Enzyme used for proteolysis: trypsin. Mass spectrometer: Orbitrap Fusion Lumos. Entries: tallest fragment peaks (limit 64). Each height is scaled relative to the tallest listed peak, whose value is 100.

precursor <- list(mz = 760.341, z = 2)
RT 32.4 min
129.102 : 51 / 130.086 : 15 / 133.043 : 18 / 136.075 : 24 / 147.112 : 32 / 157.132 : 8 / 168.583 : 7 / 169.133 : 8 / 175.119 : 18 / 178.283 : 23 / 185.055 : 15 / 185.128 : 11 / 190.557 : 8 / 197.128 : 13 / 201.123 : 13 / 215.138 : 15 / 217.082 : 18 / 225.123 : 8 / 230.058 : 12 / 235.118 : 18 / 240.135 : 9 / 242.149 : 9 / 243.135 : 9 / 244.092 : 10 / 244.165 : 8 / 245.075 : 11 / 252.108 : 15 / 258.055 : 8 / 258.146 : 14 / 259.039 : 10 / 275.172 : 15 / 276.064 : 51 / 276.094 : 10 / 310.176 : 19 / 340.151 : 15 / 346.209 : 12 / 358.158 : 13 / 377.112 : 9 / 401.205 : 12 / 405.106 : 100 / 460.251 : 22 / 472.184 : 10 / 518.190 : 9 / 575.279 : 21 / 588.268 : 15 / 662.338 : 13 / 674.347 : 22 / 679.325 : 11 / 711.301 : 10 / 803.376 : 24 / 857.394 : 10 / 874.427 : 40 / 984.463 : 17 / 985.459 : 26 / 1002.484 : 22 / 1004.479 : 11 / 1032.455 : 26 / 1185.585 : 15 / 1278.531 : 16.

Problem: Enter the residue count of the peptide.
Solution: Residue count: 13.

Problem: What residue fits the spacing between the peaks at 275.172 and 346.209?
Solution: Difference 71.037, in line with alanine (A) (residue mass 71.037).

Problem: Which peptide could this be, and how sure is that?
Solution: C[Carbamidomethyl]DELQAEVDNAQK, 0.99

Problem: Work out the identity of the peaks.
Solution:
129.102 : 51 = y1-18 / 130.086 : 15 = y1-17 / 133.043 : 18 = a1 / 136.075 : 24 = ? / 147.112 : 32 = y1 / 157.132 : 8 = ? / 168.583 : 7 = ? / 169.133 : 8 = ? / 175.119 : 18 = ? / 178.283 : 23 = ? / 185.055 : 15 = ? / 185.128 : 11 = ? / 190.557 : 8 = ? / 197.128 : 13 = ? / 201.123 : 13 = ? / 215.138 : 15 = internal EL-28 / 217.082 : 18 = internal DE-28 / 225.123 : 8 = internal EL-18 / 230.058 : 12 = ? / 235.118 : 18 = ? / 240.135 : 9 = ? / 242.149 : 9 = internal LQ / 243.135 : 9 = internal EL / 244.092 : 10 = ? / 244.165 : 8 = ? / 245.075 : 11 = internal DE / 252.108 : 15 = ? / 258.055 : 8 = b2-18 / 258.146 : 14 = y2-17 / 259.039 : 10 = ? / 275.172 : 15 = y2 / 276.064 : 51 = b2 / 276.094 : 10 = ? / 310.176 : 19 = ? / 340.151 : 15 = internal DEL-18 / 346.209 : 12 = y3 / 358.158 : 13 = internal DEL / 377.112 : 9 = a3 / 401.205 : 12 = ? / 405.106 : 100 = b3 / 460.251 : 22 = y4 / 472.184 : 10 = ? / 518.190 : 9 = b4 / 575.279 : 21 = y5 / 588.268 : 15 = ? / 662.338 : 13 = ? / 674.347 : 22 = y6 / 679.325 : 11 = ? / 711.301 : 10 = ? / 803.376 : 24 = ? / 857.394 : 10 = y8-17 / 874.427 : 40 = y8 / 984.463 : 17 = y9-18 / 985.459 : 26 = y9-17 / 1002.484 : 22 = y9 / 1004.479 : 11 = ? / 1032.455 : 26 = ? / 1185.585 : 15 = ? / 1278.531 : 16 = ?.

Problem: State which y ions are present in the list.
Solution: y1, y2, y3, y4, y5, y6, y8 and y9.